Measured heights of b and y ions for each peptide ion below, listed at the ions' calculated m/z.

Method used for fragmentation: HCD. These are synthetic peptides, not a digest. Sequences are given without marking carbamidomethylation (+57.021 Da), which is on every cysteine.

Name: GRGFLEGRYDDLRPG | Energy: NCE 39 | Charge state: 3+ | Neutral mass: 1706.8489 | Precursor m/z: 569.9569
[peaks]
442.277, 999 [y4];
633.797, 996 [b11^2];
173.092, 572 [y2];
660.346, 297 [b6];
524.762, 283 [y9^2];
576.283, 277 [b10^2];
747.870, 246 [y13^2];
557.304, 179 [y5];
531.304, 158 [b5];
835.394, 153 [y7];
690.339, 115 [b12^2];
672.331, 108 [y6];
418.220, 103 [b4];
214.130, 99 [b2];
329.193, 99 [y3];
645.826, 97 [y11^2];
589.283, 84 [y10^2];
437.238, 57 [b8^2];
717.368, 56 [b7];
496.251, 34 [y8^2]

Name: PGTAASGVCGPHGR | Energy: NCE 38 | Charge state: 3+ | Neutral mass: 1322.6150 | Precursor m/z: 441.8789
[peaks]
683.304, 999 [y6];
523.274, 797 [y5];
155.081, 464 [b2];
926.426, 426 [y9];
466.252, 392 [y4];
232.140, 363 [y2];
839.394, 340 [y8];
256.129, 238 [b3];
342.156, 224 [y6^2];
997.463, 192 [y10];
175.119, 182 [y1];
369.199, 170 [y3];
463.717, 147 [y9^2];
327.166, 127 [b4];
233.630, 111 [y4^2];
782.373, 103 [y7];
262.140, 73 [y5^2];
420.201, 70 [y8^2];
542.257, 69 [b7];
1068.500, 60 [y11];
499.235, 55 [y10^2];
391.690, 50 [y7^2];
398.203, 48 [b5];
185.103, 47 [y3^2];
641.325, 26 [b8];
485.235, 23 [b6]

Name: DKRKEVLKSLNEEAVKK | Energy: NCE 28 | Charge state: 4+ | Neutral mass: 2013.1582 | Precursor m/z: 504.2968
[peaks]
147.113, 999 [y1];
445.313, 979 [y4];
870.486, 973 [b15^2];
523.958, 764 [b13^3];
820.952, 708 [b14^2];
574.356, 659 [y5];
480.944, 639 [b12^3];
720.912, 483 [b12^2];
547.637, 453 [b14^3];
599.369, 400 [b10^2];
656.391, 377 [b11^2];
275.208, 346 [y2];
703.398, 339 [y6];
374.276, 309 [y3];
435.264, 299 [b7^2];
509.282, 298 [y9^2];
378.722, 285 [b6^2];
573.330, 278 [y10^2];
409.224, 246 [y7^2];
591.019, 231 [y15^3];
223.160, 210 [y4^2];
785.433, 205 [b13^2];
679.406, 197 [y12^2];
329.188, 191 [b5^2];
264.666, 185 [b4^2];
623.358, 175 [b16^3];
287.682, 174 [y5^2];
437.930, 172 [b11^3];
629.872, 151 [y11^2];
542.827, 124 [b9^2];
657.368, 116 [b5];
756.436, 112 [b6];
528.325, 104 [b4];
352.203, 93 [y6^2];
496.287, 90 [y13^3];
817.441, 82 [y7]

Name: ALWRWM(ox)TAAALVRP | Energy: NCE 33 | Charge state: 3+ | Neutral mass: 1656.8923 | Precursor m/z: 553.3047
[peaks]
737.393, 999 [y12^2];
626.398, 689 [y6];
555.361, 394 [y5];
484.324, 222 [y4];
185.128, 175 [b2];
116.071, 173 [y1];
371.240, 145 [y3];
798.483, 133 [y8];
697.436, 131 [y7];
644.353, 113 [y11^2];
860.424, 84 [b6];
793.935, 56 [y13^2];
527.309, 56 [b4];
481.239, 50 [b7^2];
961.471, 48 [b7];
516.758, 41 [b8^2];
713.388, 41 [b5]

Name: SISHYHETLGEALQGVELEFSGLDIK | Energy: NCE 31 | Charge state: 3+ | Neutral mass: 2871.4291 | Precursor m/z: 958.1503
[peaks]
627.791, 999 [b11^2];
663.310, 945 [b12^2];
779.430, 372 [y7];
563.270, 364 [b10^2];
1306.689, 359 [y12];
1021.556, 297 [y9];
1150.599, 181 [y10];
1325.612, 174 [b12];
545.329, 170 [y5];
1438.696, 158 [b13];
260.197, 153 [y2];
908.472, 149 [y8];
719.852, 132 [b13^2];
147.113, 111 [y1];
1068.511, 104 [b9];
632.361, 103 [y6]

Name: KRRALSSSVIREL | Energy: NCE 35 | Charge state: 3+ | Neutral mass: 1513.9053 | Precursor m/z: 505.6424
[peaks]
132.102, 999 [y1];
493.299, 694 [b9^2];
530.330, 552 [y4];
716.430, 357 [y6];
629.398, 331 [y5];
549.841, 320 [b10^2];
803.462, 306 [y7];
417.246, 229 [y3];
890.494, 217 [y8];
615.862, 138 [y11^2];
221.156, 110 [b3^2];
356.732, 85 [b6^2];
256.674, 82 [b4^2];
693.912, 65 [y12^2];
313.216, 61 [b5^2];
443.764, 60 [b8^2]

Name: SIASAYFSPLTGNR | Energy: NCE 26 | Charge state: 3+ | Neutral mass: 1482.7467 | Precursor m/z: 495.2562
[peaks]
201.123, 999 [b2];
657.368, 891 [y6];
744.400, 531 [y7];
891.468, 228 [y8];
593.293, 186 [b6];
272.160, 165 [b3];
329.188, 155 [y6^2];
1054.532, 154 [y9];
175.119, 152 [y1];
447.231, 128 [y4];
560.315, 107 [y5];
359.193, 89 [b4];
430.230, 86 [b5]

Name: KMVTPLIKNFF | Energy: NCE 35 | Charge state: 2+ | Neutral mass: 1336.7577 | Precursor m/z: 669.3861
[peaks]
555.293, 999 [y4];
878.513, 727 [y7];
460.259, 673 [b4];
359.211, 570 [b3];
783.480, 538 [b7];
313.155, 531 [y2];
260.143, 400 [b2];
166.086, 332 [y1];
668.377, 317 [y5];
670.396, 255 [b6];
513.312, 210 [b9^2];
979.561, 207 [y8];
911.575, 181 [b8];
586.847, 140 [b10^2];
439.760, 138 [y7^2];
1078.630, 113 [y9];
427.198, 106 [y3];
1209.670, 99 [y10];
781.461, 57 [y6];
557.312, 50 [b5];
1025.618, 48 [b9];
490.284, 24 [y8^2]

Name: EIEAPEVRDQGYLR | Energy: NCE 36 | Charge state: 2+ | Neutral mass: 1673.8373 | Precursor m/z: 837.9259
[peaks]
652.341, 999 [y11^2];
636.346, 771 [y5];
175.119, 559 [y1];
503.775, 454 [y8^2];
1039.505, 363 [b9];
773.405, 313 [y13^2];
243.134, 296 [b2];
372.177, 233 [b3];
616.823, 233 [y10^2];
751.373, 177 [y6];
508.288, 88 [y4];
716.863, 80 [y12^2];
1500.733, 54 [b13];
924.479, 50 [b8];
288.203, 49 [y2];
443.214, 44 [b4];
1387.649, 37 [b12];
1232.638, 33 [y10];
1224.585, 30 [b11];
568.296, 12 [y9^2];
451.266, 12 [y3];
1006.543, 11 [y8];
1135.585, 8 [y9];
669.309, 8 [b6];
454.241, 8 [y7^2]

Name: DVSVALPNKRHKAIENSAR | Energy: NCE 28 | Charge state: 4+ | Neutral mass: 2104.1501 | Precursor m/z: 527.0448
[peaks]
631.026, 999 [y17^3];
568.992, 371 [y15^3];
602.015, 169 [y16^3];
760.924, 145 [y13^2];
507.618, 121 [y13^3];
215.103, 110 [b2];
545.313, 76 [y14^3];
852.984, 59 [y15^2];
302.135, 38 [b3];
817.466, 13 [y14^2];
689.358, 12 [y6];
760.395, 11 [y7];
175.119, 9 [y1];
447.231, 8 [y4];
513.278, 6 [y9^2];
576.274, 6 [y5];
682.377, 4 [b7];
712.397, 4 [y12^2];
620.674, 4 [b17^3];
475.267, 4 [y12^3];
444.749, 3 [y8^2];
591.329, 3 [y10^2];
609.341, 3 [b11^2];
472.240, 3 [b5];
333.188, 3 [y3];
401.203, 2 [b4]

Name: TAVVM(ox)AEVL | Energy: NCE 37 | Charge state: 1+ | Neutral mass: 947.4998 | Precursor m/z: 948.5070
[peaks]
272.160, 999 [b3];
173.092, 668 [b2];
371.229, 272 [b4];
518.264, 107 [b5]

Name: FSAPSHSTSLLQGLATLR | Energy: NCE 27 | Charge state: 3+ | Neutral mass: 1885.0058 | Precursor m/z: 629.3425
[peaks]
630.393, 999 [y6];
758.452, 548 [y7];
460.288, 344 [y4];
1015.484, 283 [b10];
1128.568, 148 [b11];
573.372, 147 [y5];
790.941, 125 [y15^2];
389.251, 114 [y3];
826.460, 113 [y16^2];
379.730, 109 [y7^2];
869.976, 88 [y17^2];
508.246, 86 [b10^2];
871.536, 85 [y8];
902.400, 81 [b9];
235.108, 74 [b2];
564.788, 68 [b11^2];
436.272, 65 [y8^2];
628.817, 57 [b12^2];
175.119, 53 [y1];
657.328, 53 [b13^2];
288.203, 31 [y2];
698.899, 28 [y13^2]

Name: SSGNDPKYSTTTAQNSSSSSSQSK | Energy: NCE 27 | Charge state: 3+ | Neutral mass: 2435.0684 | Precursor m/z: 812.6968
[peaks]
998.439, 999 [y10];
884.396, 888 [y9];
797.364, 839 [y8];
710.332, 611 [y7];
461.163, 491 [b5];
1126.497, 428 [y11];
623.299, 347 [y6];
719.826, 292 [b14^2];
820.363, 288 [b16^2];
776.847, 253 [b15^2];
1310.586, 242 [b13];
234.145, 201 [y2];
1138.501, 200 [b11];
536.267, 194 [y5];
620.278, 188 [b12^2];
563.752, 183 [y11^2];
1239.549, 182 [b12];
449.235, 175 [y4];
655.797, 171 [b13^2];
1197.534, 165 [y12];
1037.453, 149 [b10];
988.464, 146 [y19^2];
175.071, 103 [b2];
849.374, 102 [b8];
599.271, 99 [y12^2];
346.136, 83 [b4];
1438.645, 81 [b14];
936.406, 78 [b9];
362.203, 71 [y3];
147.113, 56 [y1];
1298.582, 54 [y13];
499.723, 54 [y10^2];
686.310, 54 [b7];
649.795, 48 [y13^2];
569.754, 45 [b11^2];
700.318, 40 [y14^2];
1131.510, 35 [y22^2];
863.879, 33 [b17^2];
519.230, 33 [b10^2];
1102.999, 25 [y21^2];
794.358, 21 [y16^2];
425.190, 17 [b8^2];
907.395, 17 [b18^2];
558.215, 15 [b6];
1145.489, 15 [b23^2];
232.093, 15 [b3];
750.842, 13 [y15^2];
468.707, 11 [b9^2];
1552.687, 11 [b15]